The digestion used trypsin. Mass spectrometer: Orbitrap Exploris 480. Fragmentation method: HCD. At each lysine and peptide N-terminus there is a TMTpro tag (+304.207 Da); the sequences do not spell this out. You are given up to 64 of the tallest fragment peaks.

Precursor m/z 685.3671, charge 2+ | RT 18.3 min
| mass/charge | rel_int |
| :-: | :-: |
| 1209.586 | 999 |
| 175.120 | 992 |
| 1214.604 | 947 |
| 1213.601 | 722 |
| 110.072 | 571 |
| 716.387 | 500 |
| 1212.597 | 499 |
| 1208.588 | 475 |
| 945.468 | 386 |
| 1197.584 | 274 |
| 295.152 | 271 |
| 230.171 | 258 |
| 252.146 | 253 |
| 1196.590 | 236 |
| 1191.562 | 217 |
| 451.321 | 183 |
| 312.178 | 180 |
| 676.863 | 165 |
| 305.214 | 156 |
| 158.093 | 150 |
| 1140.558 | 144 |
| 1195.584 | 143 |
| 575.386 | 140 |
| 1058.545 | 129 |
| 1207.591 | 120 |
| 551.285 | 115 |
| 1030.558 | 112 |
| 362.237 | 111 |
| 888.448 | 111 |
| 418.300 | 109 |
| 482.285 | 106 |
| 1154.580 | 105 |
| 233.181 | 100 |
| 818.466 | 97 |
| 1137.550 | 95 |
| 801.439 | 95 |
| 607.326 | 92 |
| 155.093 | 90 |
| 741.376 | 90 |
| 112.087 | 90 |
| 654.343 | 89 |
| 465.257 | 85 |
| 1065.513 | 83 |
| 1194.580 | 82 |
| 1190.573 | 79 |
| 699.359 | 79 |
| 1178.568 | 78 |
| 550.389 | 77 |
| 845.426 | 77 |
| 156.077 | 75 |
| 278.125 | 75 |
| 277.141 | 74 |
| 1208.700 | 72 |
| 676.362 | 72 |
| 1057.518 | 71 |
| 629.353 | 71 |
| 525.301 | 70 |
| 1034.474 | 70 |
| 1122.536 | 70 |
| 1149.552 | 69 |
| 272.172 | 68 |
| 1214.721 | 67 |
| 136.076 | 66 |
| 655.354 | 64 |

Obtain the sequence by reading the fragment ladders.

Precursor: m/z 685.3671; charge: 2+; neutral mass: 1368.720 Da.

With water plus a proton (19.018) as the starting point, the y ladder from the C-terminus reads:
y1 175.120: +156.102 = R
y2 312.178: +137.058 = H
y4 482.285: +170.107 = a gap that may be A + V, or G + L/I (this step gives no order)
y5 629.353: +147.068 = F
y6 716.387: +87.034 = S
y7 845.426: +129.039 = E
From the end of the y ladder to the whole peptide (MH+): 524.30 = a gap that may be G + Y, after taking off the terminal +304.21 (this step gives no order)

b series, read from the N-terminus, starting from a proton (1.007):
b1 362.237: +361.230 = G with the terminal +304.21
b2 525.301: +163.064 = Y
b3 654.343: +129.042 = E
b4 741.376: +87.033 = S
b5 888.448: +147.072 = F
b6 945.468: +57.020 = G
b7 1058.545: +113.077 = L/I
Gap between the last b ion and the whole peptide (MH+, less water): 293.17 = a gap that may be H + R (this step gives no order)

The sequence assigned to this spectrum is GYESFGIHR, and its computed mass is 1368.711 Da. These steps cannot tell L from I.

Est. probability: 99%
Assigned peaks: [(175.120, "y1"), (312.178, "y2"), (482.285, "y4"), (629.353, "y5"), (716.387, "y6"), (845.426, "y7"), (362.237, "b1"), (525.301, "b2"), (654.343, "b3"), (741.376, "b4"), (888.448, "b5"), (945.468, "b6"), (1058.545, "b7"), (158.093, "y1-17"), (295.152, "y2-17"), (465.257, "y4-17"), (699.359, "y6-17"), (1030.558, "a7"), (676.362, "prec-18(2+)"), (110.072, "immonium H"), (112.087, "immonium R-17"), (136.076, "immonium Y"), (305.214, "tag ion")]